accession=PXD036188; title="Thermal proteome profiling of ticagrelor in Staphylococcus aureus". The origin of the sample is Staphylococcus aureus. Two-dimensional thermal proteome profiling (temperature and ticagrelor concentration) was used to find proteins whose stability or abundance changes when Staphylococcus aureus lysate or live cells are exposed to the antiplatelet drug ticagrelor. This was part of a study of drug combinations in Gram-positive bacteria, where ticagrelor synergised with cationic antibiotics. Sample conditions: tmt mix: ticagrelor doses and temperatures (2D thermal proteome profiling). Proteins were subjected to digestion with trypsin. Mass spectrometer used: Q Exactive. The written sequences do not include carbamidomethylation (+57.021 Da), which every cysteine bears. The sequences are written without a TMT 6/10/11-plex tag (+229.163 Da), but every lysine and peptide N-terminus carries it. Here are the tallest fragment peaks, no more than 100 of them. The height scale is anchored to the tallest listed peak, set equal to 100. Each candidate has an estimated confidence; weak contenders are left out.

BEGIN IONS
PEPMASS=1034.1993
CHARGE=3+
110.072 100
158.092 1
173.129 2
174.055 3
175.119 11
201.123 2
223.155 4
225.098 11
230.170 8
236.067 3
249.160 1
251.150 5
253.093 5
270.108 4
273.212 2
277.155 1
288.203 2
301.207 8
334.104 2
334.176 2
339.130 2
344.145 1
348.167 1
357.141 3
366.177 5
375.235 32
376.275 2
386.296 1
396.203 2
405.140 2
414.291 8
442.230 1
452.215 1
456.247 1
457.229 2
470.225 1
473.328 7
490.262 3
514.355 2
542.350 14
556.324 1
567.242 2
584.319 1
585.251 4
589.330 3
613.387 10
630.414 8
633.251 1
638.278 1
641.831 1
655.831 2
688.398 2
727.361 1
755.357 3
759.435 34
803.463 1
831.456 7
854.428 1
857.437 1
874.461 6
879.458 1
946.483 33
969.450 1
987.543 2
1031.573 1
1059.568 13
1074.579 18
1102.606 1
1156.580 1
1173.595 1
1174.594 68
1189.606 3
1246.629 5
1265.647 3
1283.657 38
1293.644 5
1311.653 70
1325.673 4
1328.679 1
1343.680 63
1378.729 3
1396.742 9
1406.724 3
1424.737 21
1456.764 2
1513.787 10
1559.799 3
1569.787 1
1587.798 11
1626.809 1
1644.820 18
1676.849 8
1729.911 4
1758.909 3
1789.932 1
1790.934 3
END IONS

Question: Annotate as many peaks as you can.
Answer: imm H at 110.072, b9 at 1311.653, b8 at 1174.594, y13 at 1343.680, a9 at 1283.657, y7 at 759.435, b6 at 946.483, y3 at 375.235, b10 at 1424.737, b12 at 1644.820, y10 at 1074.579, b3 at 542.350, b7 at 1059.568, internal DH-CO at 225.098, y1 at 175.119, b11 at 1587.798, b4 at 613.387, y15 at 1513.787, a10 at 1396.742, b2 at 414.291, cleaved tag at 230.170, y16 at 1676.849, b1 at 301.207, b5 at 831.456, y8 at 874.461, b9-H2O at 1293.644, y12 at 1246.629, internal DH at 253.093, internal IDH at 366.177, internal HL at 251.150, internal PGDSID at 585.251, internal PGD at 270.108, internal HL-CO at 223.155, y13-H2O at 1325.673, y5 at 589.330, y4 at 490.262, internal PGDS at 357.141, y17 iso1 at 1790.934, a11 at 1559.799, y11 at 1189.606, b10-H2O at 1406.724, internal LYG at 334.176, y6 at 688.398, a1 at 273.212, internal SI at 201.123, y14 at 1456.764, y2 at 288.203, y9 at 987.543, internal W[Dioxidation]D at 334.104, internal AW[Dioxidation]D at 405.140, internal SI-CO at 173.129, a3 at 514.355, a7 at 1031.573, internal LY at 277.155, y8-NH3 at 857.437, y1-NH3 at 158.092, y17 at 1789.932, b13^2+ at 879.458, internal DID at 344.145, a2 at 386.296, internal PGDSI at 470.225, b12-H2O at 1626.809, a5 at 803.463, internal LY-CO at 249.160, b8-H2O at 1156.580, b11-H2O at 1569.787

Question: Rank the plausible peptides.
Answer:
#1 ALQAW[Dioxidation]DIDHLYGIPGDSIDAVVDSLR (confidence 0.90)

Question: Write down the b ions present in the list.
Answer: b1, b2, b3, b4, b5, b6, b7, b8, b9, b10, b11, b12 and b13.

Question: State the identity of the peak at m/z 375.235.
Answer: Peak m/z 375.235 -> y3: the last 3 residues (SLR), charge 1+.

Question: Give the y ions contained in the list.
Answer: y1, y2, y3, y4, y5, y6, y7, y8, y9, y10, y11, y12, y13, y14, y15, y16 and y17.

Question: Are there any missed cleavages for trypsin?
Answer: Count: 0.